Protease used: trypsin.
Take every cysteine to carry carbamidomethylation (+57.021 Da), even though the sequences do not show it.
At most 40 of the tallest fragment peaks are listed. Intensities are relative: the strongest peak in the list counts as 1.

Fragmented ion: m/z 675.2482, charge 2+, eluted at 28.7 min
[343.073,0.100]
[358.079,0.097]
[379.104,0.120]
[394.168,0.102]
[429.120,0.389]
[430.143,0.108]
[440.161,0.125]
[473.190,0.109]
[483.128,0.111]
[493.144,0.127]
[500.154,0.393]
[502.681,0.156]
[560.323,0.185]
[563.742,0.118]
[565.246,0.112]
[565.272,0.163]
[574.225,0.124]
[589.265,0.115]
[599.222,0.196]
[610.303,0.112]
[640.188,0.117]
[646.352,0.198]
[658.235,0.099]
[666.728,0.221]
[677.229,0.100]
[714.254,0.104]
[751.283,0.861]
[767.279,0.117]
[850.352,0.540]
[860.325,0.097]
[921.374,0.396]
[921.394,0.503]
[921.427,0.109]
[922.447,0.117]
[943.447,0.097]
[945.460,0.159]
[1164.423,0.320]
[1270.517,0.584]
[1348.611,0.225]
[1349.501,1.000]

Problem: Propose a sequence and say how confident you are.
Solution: ANY[+79.9663]AVDAY[+79.9663]FR, probability 0.99

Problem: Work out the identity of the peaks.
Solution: 751.283 [y5], 850.352 [y6], 921.394 [y7], 1164.423 [y8], 429.120 [b3], 500.154 [b4], 599.222 [b5], 714.254 [b6], 483.128 [b4-NH3], 767.279 [b7-H2O], 1349.501 [prec], 358.079 [int NY[+79.9663]]

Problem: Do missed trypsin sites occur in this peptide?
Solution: Missed cleavages: none.

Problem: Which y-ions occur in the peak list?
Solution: y5, y6, y7 and y8.

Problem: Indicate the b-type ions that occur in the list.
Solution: b3, b4, b5 and b6.